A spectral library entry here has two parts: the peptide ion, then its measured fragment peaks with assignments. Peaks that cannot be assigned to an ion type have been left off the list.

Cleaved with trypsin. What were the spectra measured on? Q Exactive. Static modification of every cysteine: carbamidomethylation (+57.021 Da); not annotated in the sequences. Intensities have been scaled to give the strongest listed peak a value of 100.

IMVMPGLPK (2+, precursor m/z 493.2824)
70.066	44	imm. P
72.082	12	imm. V
84.081	13	imm. K-NH3
86.097	100	imm. L/I
104.053	9	imm. M
129.102	11	y1-H2O
130.086	7	y1-NH3
147.113	11	y1
155.082	9	int PG
203.121	8	int MV-CO
217.137	52	a2
226.155	10	y2-H2O
231.116	6	int MV
244.166	45	y2
245.132	20	b2
268.166	12	int PGL
286.123	2	int MPG
344.200	4	b3
357.251	5	y3
385.190	2	int VMPG
399.207	5	int MPGL
511.324	62	y5
642.364	16	y6
741.432	25	y7
872.476	15	y8
Match probability: 0.99

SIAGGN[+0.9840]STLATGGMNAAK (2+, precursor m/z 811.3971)
129.066	8	int AG
129.102	5	y1-H2O
130.086	2	y1-NH3
147.113	7	y1
173.129	80	a2
186.087	10	int NA
201.123	39	b2
218.150	8	y2
230.077	4	int GGN[+0.9840]
254.150	5	b3-H2O
272.160	8	b3
289.187	5	y3
301.114	27	int AGGN[+0.9840]
317.128	3	int MNA
386.204	2	b5
403.230	12	y4
483.222	2	b6-H2O
534.271	4	y5
591.291	11	y6
648.314	54	y7
749.362	86	y8
802.388	11	b9
820.397	100	y9
933.479	45	y10
1034.529	34	y11
1121.567	24	y12
1236.579	4	y13
1237.592	4	y13 13C
1293.610	12	y14
1333.614	4	b15
1350.631	27	y15
1421.665	17	y16
Match probability: 0.99

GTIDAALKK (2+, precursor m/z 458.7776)
74.061	6	imm. T
84.081	11	imm. K-NH3
86.097	100	imm. L/I
129.102	39	y1-H2O
130.086	6	y1-NH3
141.066	4	b2-H2O
147.113	12	y1
157.134	4	int AL-CO
159.077	17	b2
185.129	3	int AL
187.072	4	int DA
187.144	10	int TI-CO
201.123	4	int ID-CO
215.139	3	int TI
229.119	6	int ID
242.186	8	int LK
254.150	9	b3-H2O
257.198	4	y2-H2O
258.109	22	int DAA
275.208	20	y2
300.156	5	int IDA
369.177	2	b4-H2O
371.192	17	int IDAA
387.187	2	b4
388.292	8	y3
511.250	4	b6-H2O
530.366	26	y5
627.383	2	y6-H2O
645.393	62	y6
758.477	32	y7
859.526	3	y8
916.548	5	precursor
Match probability: 0.99

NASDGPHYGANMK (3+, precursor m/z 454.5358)
104.053	36	imm. M
110.072	39	imm. H
129.103	78	y1-H2O
130.087	34	y1-NH3
136.076	44	imm. Y
147.113	46	y1
158.092	57	a2
169.061	7	b2-NH3
186.088	15	b2
207.124	5	int PH-CO
235.119	12	int PH
243.109	7	int GAN
270.108	6	int DGP
278.154	21	y2
292.142	9	int GPH
392.197	14	y3
463.233	8	y4
520.255	75	y5
683.318	100	y6
820.376	87	y7
899.367	29	b9
917.432	21	y8
970.402	9	b10
974.451	80	y9
1089.476	26	y10
1176.508	21	y11
1247.550	9	y12
Match probability: 0.99